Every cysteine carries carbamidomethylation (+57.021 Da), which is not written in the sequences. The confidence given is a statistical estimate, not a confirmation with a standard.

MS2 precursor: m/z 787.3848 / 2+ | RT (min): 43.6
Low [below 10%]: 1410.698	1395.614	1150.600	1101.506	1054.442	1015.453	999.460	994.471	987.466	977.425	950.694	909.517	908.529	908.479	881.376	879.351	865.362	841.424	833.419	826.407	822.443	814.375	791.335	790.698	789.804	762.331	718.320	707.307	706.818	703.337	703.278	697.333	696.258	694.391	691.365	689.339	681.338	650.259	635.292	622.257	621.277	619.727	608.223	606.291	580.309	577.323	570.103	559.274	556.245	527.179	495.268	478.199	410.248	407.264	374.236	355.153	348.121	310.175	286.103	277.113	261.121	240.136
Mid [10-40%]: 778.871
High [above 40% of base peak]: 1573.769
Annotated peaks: 261.121 = b2; 310.175 = y2; 580.309 = y5; 697.333 = y12-NH3++; 778.871 = precursor-NH3++; 881.376 = b7; 908.479 = y8; 977.425 = b8-NH3; 994.471 = b8; 1150.600 = y10; 1410.698 = y12; 1573.769 = precursor
Peptide candidates:
1. YPYNQSQLGNVYK - 0.99
PTMs: none | Molecular formula: C72H104N18O22 | Calculated monoisotopic mass: 1572.7573 Da | Bond coverage: 7 of 12 | Organism: Flavobacterium johnsoniae

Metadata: This sample is of Flavobacterium johnsoniae origin. Experimental condition: medium: CYE medium. Peptides were generated by digestion with trypsin. The instrument used was timsTOF Pro.